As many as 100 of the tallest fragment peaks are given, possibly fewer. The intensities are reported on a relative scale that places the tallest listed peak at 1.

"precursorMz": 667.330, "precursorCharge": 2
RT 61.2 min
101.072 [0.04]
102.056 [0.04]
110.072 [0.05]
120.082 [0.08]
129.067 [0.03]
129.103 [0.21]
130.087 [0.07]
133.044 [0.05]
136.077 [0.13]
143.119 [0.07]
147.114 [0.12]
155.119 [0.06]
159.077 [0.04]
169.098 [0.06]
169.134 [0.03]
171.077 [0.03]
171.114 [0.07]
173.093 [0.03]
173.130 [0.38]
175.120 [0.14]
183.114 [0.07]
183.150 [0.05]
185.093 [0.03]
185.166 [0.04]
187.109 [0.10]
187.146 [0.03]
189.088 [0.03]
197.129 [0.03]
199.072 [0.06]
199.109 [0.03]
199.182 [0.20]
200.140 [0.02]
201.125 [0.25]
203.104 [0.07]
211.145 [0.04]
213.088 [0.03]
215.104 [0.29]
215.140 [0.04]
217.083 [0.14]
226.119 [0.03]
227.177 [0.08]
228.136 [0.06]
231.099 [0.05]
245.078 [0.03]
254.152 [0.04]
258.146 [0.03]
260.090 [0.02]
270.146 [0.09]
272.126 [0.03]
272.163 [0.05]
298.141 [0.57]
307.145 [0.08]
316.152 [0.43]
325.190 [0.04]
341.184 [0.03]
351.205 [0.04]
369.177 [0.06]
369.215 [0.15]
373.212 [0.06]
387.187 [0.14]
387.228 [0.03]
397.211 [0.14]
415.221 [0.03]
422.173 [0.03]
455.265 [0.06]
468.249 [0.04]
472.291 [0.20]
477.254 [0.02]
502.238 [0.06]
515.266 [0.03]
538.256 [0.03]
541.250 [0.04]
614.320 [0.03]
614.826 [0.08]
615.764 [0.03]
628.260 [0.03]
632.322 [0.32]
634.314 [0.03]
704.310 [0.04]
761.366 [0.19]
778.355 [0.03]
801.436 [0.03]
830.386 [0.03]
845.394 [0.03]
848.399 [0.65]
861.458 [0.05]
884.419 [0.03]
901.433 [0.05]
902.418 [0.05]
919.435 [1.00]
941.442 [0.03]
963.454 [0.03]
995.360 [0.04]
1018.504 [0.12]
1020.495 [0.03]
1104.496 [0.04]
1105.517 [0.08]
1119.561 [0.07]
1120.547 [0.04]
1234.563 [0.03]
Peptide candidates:
1. VDTVASEC[Carbamidomethyl]PSLR	99%
Mods: carbamidomethylation on C8; Molecular formula: C54H92N16O21S; Share of listed intensity explained: 64%; Precursor neutral mass: 1332.645 Da
Assigned peaks:
y1+	175.120
y4+	472.291
y5+	632.322
y6+	761.366
y7+	848.399
y8+	919.435
y9+	1018.504
y10+	1119.561
b2+	215.104
b3+	316.152
b4+	415.221
y4-NH3+	455.265
y7-H2O+	830.386
y8-H2O+	901.433
b3-H2O+	298.141
b4-H2O+	397.211
b5-H2O+	468.249
a2+	187.109
a4+	387.228
int. VA-CO	143.119
int. AS	159.077
int. VA	171.114
int. TV-CO	173.130
int. TV-H2O	183.114
int. PS	185.093
int. DT-CO	189.088
int. DT-H2O	199.072
int. TV	201.125
int. DT	217.083
int. TVA-H2O	254.152
int. VAS	258.146
int. TVA	272.163
int. DTVA	387.187
E immonium	102.056
C(cam) immonium	133.044

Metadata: The sample was prepared from Homo sapiens. MS/MS fragmentation: HCD.